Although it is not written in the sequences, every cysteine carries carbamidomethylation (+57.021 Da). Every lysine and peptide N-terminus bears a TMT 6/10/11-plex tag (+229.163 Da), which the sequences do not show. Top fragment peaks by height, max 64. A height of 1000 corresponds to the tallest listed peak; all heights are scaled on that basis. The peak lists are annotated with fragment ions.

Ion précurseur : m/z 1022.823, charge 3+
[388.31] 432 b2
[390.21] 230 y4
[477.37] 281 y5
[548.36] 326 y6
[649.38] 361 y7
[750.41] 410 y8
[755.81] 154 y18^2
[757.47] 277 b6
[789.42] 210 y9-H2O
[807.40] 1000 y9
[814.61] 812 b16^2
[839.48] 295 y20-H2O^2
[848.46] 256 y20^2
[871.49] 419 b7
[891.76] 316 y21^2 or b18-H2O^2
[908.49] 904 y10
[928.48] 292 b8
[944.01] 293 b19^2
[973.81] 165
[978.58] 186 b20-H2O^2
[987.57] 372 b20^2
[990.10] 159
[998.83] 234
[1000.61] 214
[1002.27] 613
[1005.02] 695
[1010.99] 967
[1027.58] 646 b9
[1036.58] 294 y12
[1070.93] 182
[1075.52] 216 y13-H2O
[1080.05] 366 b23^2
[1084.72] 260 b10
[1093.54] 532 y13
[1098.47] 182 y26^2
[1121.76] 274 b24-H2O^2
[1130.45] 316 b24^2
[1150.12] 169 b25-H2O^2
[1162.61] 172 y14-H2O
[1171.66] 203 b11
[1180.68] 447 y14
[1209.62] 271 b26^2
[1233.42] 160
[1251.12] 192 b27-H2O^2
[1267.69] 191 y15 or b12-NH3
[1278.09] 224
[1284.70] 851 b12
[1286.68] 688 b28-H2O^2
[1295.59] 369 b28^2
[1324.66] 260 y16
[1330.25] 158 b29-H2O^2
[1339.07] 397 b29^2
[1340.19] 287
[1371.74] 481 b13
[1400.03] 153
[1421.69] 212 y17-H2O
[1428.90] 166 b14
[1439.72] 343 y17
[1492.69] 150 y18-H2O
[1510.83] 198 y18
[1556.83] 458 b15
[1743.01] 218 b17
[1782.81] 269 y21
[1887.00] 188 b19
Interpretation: SAPSGQNGVGSLSGQADGSSGGATGTTASGTGR (confidence 99%)
Modified residues: only the fixed ones | Formula: C117[13C]4H201N40[15N]O52 | Theoretical neutral mass: 3065.4449 Da | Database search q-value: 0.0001 | Protein match: Forkhead box protein P4 (FOXP4, Q8IVH2) | Measured neutral mass: 3065.447 Da

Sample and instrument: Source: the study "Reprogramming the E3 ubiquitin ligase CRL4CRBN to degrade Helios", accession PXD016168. The biological material was derived from Homo sapiens. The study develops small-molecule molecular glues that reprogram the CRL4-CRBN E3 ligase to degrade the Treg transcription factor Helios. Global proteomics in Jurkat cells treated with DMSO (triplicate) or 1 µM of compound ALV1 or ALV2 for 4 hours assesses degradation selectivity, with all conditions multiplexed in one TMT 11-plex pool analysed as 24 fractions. The sample: run type: fraction series; strain: Jurkat; material: cells; health: T-cell acute lymphoblastic leukemia cell line; time: 4 hours; tmt channels: vehicle (DMSO) x3, ALV1 1 µM, ALV2 1 µM; fraction: 17. Enzymatic digestion was performed using trypsin. MS/MS on Orbitrap Fusion Lumos, fragmentation by CID. Low-resolution MS/MS; allow 0.5 m/z on fragment masses.